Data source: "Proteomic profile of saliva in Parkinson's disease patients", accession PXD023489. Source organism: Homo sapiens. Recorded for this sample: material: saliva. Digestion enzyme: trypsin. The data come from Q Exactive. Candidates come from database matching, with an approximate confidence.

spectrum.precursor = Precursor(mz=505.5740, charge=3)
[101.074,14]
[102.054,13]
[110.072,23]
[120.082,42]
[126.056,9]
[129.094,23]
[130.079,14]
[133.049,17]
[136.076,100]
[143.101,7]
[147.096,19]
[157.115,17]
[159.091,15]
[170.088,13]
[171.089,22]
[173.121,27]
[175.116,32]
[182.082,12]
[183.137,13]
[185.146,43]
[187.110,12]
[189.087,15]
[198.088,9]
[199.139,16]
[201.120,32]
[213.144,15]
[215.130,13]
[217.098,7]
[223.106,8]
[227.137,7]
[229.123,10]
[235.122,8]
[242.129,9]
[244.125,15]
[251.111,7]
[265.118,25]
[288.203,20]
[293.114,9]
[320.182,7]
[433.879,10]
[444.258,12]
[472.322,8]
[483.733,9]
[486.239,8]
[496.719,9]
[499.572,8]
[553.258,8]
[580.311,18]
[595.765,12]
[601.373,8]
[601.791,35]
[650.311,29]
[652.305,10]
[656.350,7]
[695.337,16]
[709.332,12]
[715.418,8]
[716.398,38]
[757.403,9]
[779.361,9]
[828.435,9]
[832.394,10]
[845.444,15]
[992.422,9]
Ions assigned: y1 +R (175.116), y2 +L (288.203), y4 +YE (580.311), y5 +D (695.337), y6 +H (832.394), y7 +C(+57.02) (992.422), y7(2+) (496.719), y8(2+) +L (553.258), y9(2+) +P (601.791), y10(2+) +P (650.311), y10(3+) (433.879), b2-H2O (198.088), parent-H2O(3+) (499.572), imm. E (102.054), imm. H (110.072), imm. Y (136.076)
Peptide matches:
- QSPPLC(+57.02)HDYELR [very high, 99%]
PTMs: carbamidomethylation on C6 | Intensity explained: 33% | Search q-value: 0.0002 | Organism: Homo sapiens | Peptide ends: one end was not made by the enzyme | Stretches of unproven order: Q1-S2, Y9-E10